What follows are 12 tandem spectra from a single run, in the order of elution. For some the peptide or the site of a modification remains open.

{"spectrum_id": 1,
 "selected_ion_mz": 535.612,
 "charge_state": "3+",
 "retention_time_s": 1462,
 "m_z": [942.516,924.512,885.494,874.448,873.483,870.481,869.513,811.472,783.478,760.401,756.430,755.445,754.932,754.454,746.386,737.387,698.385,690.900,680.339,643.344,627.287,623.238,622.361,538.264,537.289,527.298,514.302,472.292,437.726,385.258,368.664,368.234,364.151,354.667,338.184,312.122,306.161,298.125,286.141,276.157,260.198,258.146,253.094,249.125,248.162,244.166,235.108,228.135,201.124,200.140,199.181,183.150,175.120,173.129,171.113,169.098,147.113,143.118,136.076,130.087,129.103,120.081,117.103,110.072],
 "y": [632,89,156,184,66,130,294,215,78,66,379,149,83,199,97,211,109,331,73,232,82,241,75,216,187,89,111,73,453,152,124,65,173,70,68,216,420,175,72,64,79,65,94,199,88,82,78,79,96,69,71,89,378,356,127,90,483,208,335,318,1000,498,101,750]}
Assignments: 110.07: immonium H; 175.12: y(1); 312.12: b(5)++; 368.23: y(3)-NH3; 368.66: b(6)++; 385.26: y(3); 514.30: y(4); 623.24: b(5); 643.34: y(5); 756.43: y(6); 869.51: y(7)
Shortlist:
* M(+15.99)HSNHLLLEEPIR 65%
* another sequence or form 35%
Precursor neutral mass: 1603.814 Da

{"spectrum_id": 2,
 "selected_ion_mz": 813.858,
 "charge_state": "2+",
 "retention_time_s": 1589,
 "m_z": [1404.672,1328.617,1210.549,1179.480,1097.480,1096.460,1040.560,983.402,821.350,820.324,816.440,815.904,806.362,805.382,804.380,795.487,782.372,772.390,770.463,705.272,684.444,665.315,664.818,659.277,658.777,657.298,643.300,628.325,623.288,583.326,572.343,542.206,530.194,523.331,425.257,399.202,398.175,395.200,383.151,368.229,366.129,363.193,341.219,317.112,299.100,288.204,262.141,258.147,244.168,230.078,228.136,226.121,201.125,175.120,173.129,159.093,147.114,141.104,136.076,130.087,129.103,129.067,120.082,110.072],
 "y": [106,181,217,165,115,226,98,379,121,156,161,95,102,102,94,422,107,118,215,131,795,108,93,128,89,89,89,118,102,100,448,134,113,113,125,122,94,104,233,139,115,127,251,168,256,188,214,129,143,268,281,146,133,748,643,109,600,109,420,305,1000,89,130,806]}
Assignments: 110.07: immonium H; 129.10: y(1)-H2O; 130.09: y(1)-NH3; 136.08: immonium Y; 147.11: y(1); 230.08: b(2); 262.14: y(2); 299.10: b(3)-H2O; 317.11: b(3); 398.18: b(4)-H2O; 399.20: y(3); 643.30: b(6); 806.36: b(7); 983.40: y(7); 1210.55: y(9)
Shortlist:
* DNSVNIYYEEHDK isolated at M+1 99%
Theoretical neutral mass: 1624.7005 Da
Precursor neutral mass: 1625.701 Da (M+1 peak)

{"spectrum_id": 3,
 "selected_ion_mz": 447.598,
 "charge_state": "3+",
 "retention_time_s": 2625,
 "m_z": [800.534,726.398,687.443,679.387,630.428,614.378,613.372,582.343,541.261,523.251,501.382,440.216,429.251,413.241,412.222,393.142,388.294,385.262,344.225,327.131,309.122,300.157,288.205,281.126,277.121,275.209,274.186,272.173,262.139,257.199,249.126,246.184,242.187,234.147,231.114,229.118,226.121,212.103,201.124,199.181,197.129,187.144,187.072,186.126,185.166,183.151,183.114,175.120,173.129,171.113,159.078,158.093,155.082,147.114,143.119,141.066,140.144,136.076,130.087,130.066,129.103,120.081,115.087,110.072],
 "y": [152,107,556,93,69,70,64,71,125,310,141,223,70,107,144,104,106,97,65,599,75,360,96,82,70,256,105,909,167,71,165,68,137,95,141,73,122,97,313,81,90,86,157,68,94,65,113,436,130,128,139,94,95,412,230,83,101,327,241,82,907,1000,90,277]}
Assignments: 129.10: y(1)-H2O; 130.09: y(1)-NH3; 147.11: y(1); 155.08: b(2); 212.10: b(3); 257.20: y(2)-H2O; 275.21: y(2); 300.16: int. LGE; 309.12: b(4)-H2O; 327.13: b(4); 344.23: y(6)++; 388.29: y(3); 412.22: a(5); 413.24: int. LGEL; 440.22: b(5); 501.38: y(4); 523.25: b(6)-H2O; 541.26: b(6); 630.43: y(5); 687.44: y(6); 800.53: y(7)
Shortlist:
* PGGDITLGELLKK 99%
Theoretical neutral mass: 1339.7711 Da
Precursor neutral mass: 1339.772 Da

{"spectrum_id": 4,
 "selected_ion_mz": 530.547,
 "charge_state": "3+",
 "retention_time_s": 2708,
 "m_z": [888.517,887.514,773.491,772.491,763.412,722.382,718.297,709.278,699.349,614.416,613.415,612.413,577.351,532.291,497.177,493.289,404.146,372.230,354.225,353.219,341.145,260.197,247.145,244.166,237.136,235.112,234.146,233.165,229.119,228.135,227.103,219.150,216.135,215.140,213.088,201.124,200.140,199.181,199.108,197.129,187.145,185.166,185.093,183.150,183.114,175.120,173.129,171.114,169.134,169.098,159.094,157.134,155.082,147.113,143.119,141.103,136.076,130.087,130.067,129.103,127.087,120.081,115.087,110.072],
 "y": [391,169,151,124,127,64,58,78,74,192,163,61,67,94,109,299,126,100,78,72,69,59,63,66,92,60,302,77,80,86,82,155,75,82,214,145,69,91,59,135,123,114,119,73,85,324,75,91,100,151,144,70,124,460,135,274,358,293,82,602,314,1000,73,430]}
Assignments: no assignments
Shortlist: no peptide assigned
Precursor neutral mass: 1588.619 Da

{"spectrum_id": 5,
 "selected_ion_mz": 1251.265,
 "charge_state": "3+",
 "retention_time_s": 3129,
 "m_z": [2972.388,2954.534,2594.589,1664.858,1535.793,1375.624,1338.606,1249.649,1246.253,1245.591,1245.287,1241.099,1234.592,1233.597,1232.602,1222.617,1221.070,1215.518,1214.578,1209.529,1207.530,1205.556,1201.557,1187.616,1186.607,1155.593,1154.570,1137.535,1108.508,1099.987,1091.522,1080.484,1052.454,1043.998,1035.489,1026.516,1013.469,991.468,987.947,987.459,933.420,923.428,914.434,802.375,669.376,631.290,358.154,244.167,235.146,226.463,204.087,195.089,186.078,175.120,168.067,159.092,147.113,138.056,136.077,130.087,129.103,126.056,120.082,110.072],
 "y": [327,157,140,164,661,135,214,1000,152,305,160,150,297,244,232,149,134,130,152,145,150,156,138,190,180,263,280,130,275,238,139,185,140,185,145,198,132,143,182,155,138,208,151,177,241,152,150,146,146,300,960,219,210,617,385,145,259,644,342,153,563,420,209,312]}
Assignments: 110.07: immonium H; 120.08: immonium F; 136.08: immonium Y; 175.12: y(1); 235.15: a(2); 631.29: b(6); 669.38: y(5); 923.43: b(16)++; 933.42: b(9); 987.46: b(17)++; 1026.52: y(8); 1035.49: b(18)-NH3++; 1044.00: b(18)++; 1080.48: b(10); 1099.99: b(19)-NH3++; 1108.51: b(19)++; 1137.54: y(9)-NH3; 1154.57: y(9); 1205.56: b(21)-NH3++; 1245.29: p-NH3+++; 1535.79: y(13); 1664.86: y(14)
Shortlist:
* VYGSSHSSQFQEHKNEQIEPNAVQIEDIFSFR isolated at M+1 90%
Theoretical neutral mass: 3749.7710 Da
Precursor neutral mass: 3750.773 Da (M+1 peak)

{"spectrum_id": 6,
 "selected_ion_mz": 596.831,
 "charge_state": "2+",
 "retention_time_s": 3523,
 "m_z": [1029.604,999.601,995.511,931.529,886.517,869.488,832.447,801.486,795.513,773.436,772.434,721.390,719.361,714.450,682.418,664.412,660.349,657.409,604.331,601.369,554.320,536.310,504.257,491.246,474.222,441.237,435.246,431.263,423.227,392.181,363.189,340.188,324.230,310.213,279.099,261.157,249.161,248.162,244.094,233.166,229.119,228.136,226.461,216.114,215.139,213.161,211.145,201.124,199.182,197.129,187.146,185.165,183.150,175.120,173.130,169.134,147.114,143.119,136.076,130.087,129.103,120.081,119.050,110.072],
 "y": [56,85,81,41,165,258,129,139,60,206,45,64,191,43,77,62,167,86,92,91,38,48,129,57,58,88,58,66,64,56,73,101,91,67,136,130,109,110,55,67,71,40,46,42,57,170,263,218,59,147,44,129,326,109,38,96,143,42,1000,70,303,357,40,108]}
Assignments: 129.10: y(1)-H2O; 130.09: y(1)-NH3; 136.08: immonium Y; 147.11: y(1); 228.14: int. GLG; 261.16: y(2); 279.10: b(2); 392.18: b(3); 431.26: y(4); 601.37: y(6); 714.45: y(7); 801.49: y(8); 1029.60: y(10)
Shortlist:
* YN(+0.98)LSLGLGLNK 99%
Theoretical neutral mass: 1191.6499 Da
Species: Triticum aestivum
Precursor neutral mass: 1191.647 Da

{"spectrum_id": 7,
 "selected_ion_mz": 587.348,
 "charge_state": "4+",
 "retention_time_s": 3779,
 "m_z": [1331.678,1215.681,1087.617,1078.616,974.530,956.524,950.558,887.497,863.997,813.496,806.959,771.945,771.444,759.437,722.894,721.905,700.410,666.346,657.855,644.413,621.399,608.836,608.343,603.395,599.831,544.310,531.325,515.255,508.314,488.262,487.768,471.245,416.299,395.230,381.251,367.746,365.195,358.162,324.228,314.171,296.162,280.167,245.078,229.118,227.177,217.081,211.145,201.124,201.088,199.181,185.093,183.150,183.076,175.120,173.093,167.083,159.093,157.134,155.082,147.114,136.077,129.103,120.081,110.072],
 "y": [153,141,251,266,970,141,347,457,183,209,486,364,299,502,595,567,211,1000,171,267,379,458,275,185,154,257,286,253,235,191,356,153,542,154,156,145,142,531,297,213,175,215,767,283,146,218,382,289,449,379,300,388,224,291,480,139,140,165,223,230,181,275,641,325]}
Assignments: 110.07: immonium H; 167.08: b(2)-H2O; 175.12: y(1); 185.09: b(2); 280.17: b(3)-H2O; 324.23: int. IPI; 365.20: int. VHQ; 395.23: b(4); 508.31: b(5); 599.83: y(10)-NH3++; 603.40: b(6)-H2O; 608.34: y(10)++; 621.40: b(6); 700.41: y(6); 721.91: y(13)++; 771.44: y(14)++; 771.95: y(14)++ isotope; 806.96: y(15)++; 813.50: y(7); 950.56: y(8); 1078.62: y(9); 1215.68: y(10)
Shortlist:
* PSIPILLAVGAVHQHLIQNGLR 99%
Theoretical neutral mass: 2345.3696 Da
Precursor neutral mass: 2345.363 Da

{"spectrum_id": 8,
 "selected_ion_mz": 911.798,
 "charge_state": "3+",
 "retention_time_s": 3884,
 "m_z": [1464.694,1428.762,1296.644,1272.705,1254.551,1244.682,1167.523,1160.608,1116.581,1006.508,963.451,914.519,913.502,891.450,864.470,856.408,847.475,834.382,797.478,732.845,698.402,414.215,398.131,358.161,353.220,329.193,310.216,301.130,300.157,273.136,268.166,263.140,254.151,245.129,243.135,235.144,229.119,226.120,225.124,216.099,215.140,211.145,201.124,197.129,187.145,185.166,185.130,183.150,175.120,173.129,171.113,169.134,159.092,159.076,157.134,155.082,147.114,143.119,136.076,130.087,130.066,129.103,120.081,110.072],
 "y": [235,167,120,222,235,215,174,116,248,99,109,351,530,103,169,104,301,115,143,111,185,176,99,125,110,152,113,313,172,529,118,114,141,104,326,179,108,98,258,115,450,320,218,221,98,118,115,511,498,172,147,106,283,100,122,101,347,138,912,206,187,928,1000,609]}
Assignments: 110.07: immonium H; 120.08: immonium F; 159.09: immonium W; 175.12: y(1); 226.12: int. APG; 273.14: a(2); 301.13: b(2); 329.19: y(3); 414.22: b(3); 698.40: y(7); 1116.58: y(11); 1160.61: y(22)++; 1428.76: y(14)
Shortlist:
* NWITINEPHTVAIQGFDVGLQAPGR 50%
* another sequence or form 50%
Precursor neutral mass: 2732.372 Da

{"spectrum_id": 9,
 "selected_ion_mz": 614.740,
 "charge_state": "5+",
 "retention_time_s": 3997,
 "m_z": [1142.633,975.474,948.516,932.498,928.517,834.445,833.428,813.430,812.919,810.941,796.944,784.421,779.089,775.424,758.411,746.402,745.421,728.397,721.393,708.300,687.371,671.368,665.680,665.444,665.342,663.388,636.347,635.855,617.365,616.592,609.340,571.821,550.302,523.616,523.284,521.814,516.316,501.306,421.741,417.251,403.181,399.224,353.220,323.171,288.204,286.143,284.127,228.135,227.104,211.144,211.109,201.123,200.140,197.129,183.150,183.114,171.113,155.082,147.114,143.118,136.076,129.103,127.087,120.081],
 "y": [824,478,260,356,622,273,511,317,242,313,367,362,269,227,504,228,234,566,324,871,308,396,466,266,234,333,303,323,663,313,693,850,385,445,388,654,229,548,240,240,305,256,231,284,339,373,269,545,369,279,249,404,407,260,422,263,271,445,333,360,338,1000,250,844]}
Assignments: no assignments
Shortlist: no peptide assigned
Precursor neutral mass: 3068.664 Da

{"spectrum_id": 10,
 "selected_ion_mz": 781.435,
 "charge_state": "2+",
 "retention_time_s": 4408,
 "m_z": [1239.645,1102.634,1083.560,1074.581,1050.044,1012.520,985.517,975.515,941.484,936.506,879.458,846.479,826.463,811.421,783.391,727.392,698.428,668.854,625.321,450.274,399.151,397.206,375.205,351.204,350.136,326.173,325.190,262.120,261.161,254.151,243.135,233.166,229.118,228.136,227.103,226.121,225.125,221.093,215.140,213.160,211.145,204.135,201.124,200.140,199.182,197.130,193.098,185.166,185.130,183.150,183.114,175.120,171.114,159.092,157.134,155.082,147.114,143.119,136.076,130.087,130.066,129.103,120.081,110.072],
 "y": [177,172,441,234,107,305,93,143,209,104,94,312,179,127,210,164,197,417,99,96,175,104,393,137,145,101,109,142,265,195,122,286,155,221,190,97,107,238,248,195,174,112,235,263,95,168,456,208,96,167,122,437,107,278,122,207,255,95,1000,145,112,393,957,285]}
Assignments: no assignments
Shortlist: no confident match
Precursor neutral mass: 1560.855 Da

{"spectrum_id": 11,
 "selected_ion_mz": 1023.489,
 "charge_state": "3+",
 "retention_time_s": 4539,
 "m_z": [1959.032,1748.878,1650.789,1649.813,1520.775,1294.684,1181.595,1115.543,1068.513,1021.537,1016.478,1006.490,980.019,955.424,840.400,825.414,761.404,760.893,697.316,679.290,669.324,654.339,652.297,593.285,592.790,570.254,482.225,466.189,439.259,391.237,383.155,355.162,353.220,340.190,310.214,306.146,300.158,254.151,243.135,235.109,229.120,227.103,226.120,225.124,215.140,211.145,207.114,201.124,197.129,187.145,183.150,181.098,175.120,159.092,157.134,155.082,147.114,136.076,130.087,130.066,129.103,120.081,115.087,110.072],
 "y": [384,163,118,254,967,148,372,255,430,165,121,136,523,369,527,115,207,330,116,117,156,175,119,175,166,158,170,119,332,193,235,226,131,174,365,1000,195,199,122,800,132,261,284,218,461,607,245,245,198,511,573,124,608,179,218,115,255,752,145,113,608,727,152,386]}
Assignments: 110.07: immonium H; 129.10: y(1)-H2O; 130.07: y(2)-NH3++; 130.09: y(1)-NH3; 136.08: immonium Y; 147.11: y(1); 187.15: a(2); 197.13: b(2)-H2O; 215.14: b(2); 593.29: y(5); 1068.51: y(9)-NH3
Shortlist:
* TISSQ(+0.98)IVHM(+15.99)LSYEESTTGHLLEDTTEK isolated at M+2 40%
* TISSQIVHM(+15.99)LSYEESTTGHLLEDTTEK isolated at M+3 10%
* another sequence or form 50%
Precursor neutral mass: 3067.445 Da (M+2 peak)

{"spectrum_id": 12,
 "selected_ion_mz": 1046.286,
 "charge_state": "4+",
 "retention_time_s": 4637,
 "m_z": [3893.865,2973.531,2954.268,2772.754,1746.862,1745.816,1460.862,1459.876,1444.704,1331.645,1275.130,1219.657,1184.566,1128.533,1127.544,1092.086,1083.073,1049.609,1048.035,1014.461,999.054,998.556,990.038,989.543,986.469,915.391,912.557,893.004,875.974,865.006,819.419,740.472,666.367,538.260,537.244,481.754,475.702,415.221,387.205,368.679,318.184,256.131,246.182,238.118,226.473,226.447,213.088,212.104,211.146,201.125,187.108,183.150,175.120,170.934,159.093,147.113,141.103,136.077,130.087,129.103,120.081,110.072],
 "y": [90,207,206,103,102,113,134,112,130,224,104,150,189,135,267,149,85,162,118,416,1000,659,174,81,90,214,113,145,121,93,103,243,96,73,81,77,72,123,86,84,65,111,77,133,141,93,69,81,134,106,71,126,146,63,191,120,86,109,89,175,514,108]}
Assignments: 110.07: immonium H; 120.08: immonium F; 129.10: y(1)-H2O; 130.09: y(1)-NH3; 147.11: y(1); 159.09: immonium W; 187.11: int. SV; 201.13: int. IS; 212.10: int. NP; 213.09: int. PN(+0.98); 238.12: int. PAS-H2O; 246.18: y(2); 256.13: int. PAS; 318.18: int. IGF; 666.37: y(20)+++; 740.47: y(7); 893.00: y(18)++; 912.56: y(9); 915.39: b(8); 986.47: a(9); 990.04: y(20)-H2O++; 999.05: y(20)++; 1014.46: b(9); 1049.61: y(10); 1083.07: y(21)-H2O++; 1092.09: y(21)++; 1127.54: b(10); 1184.57: b(11); 1219.66: y(24)++; 1331.65: b(12); 1444.70: b(13); 1459.88: y(14)
Shortlist:
* IAEDHSDFVIGFISVNPASWPN(+0.98)GPGNPSLIHATPGVQLVK 80%
* another sequence or form 20%
Precursor neutral mass: 4181.115 Da

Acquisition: Protease used: trypsin. Note that fragmentation was by HCD.